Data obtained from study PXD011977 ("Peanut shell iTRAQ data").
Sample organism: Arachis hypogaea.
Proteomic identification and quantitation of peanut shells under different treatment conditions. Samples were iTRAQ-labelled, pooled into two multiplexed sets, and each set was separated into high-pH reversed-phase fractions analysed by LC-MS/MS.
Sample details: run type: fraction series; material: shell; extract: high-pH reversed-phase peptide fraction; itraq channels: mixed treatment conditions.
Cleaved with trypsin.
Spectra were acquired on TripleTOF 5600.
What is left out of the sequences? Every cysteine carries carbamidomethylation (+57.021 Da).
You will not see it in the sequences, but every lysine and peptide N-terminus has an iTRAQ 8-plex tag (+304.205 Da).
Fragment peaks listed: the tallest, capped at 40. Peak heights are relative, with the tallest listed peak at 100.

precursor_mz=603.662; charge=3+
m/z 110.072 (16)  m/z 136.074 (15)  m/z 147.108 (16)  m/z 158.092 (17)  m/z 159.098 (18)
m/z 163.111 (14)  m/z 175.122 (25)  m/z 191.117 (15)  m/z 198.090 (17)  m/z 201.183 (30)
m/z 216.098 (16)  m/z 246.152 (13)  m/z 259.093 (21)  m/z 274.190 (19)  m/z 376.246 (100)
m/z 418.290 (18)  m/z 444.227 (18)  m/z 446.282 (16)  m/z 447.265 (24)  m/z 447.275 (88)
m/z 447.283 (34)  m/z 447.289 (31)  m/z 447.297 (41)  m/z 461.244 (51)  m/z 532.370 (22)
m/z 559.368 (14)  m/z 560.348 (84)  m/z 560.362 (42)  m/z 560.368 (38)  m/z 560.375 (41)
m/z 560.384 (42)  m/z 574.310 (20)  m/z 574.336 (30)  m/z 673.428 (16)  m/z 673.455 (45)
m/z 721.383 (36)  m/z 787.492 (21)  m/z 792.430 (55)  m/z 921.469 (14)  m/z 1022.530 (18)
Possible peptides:
#1 AAIINTEAFLTNAR	99%
Molecular formula: C73[13C]7H133N22[15N]O24
Theoretical neutral mass: 1808.0099 Da
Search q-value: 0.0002
Order not shown by the fragments: T11-N12
Ion assignments: b1 at 376.246, y7 at 792.430, y4 at 461.244, b4 at 673.455, b3 at 560.368, y6 at 721.383, b2 at 447.289, y5 at 574.336, y1 at 175.122, a3 at 532.370, b5 at 787.492, y4-NH3 at 444.227, y9 at 1022.530, y1-NH3 at 158.092, int. NT at 216.098, y8 at 921.469, y2 at 246.152